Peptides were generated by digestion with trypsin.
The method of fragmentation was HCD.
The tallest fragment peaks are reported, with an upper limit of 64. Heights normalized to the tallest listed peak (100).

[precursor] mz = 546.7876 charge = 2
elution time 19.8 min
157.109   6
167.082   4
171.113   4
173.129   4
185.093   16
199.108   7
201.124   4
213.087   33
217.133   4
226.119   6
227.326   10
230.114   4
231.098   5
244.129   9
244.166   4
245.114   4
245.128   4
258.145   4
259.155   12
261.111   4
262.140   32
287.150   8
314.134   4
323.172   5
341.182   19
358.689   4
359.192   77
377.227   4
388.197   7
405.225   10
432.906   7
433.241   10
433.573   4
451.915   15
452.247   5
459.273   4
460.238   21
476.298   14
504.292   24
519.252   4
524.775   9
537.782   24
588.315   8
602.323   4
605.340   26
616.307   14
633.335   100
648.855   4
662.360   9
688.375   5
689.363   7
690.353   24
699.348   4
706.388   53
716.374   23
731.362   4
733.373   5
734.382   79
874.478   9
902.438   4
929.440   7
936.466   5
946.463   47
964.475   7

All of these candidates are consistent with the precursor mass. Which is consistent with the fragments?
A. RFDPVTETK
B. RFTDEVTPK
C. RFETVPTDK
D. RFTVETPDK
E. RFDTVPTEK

Result: D, RFTVETPDK. Matching b and y ions: 4 for A, 4 for B, 5 for C, 9 for D and 4 for E.

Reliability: very high, 99%
Peaks accounted for:
int TP-CO 171.113
int TV-CO 173.129
int PD-CO 185.093
int TP 199.108
int TV 201.124
int PD 213.087
int ET 231.098
y2-H2O 244.129
y2-NH3 245.114
y2 262.140
b2-NH3 287.150
int TPD 314.134
y3-H2O 341.182
b6-H2O²⁺ 358.689
y3 359.192
a3 377.227
b3-NH3 388.197
b3 405.225
y4 460.238
a4 476.298
b4 504.292
parent-H2O²⁺ 537.782
a5 605.340
b5-NH3 616.307
b5 633.335
a6 706.388
b6-H2O 716.374
b6 734.382
b8-NH3 929.440
y8 936.466
b8 946.463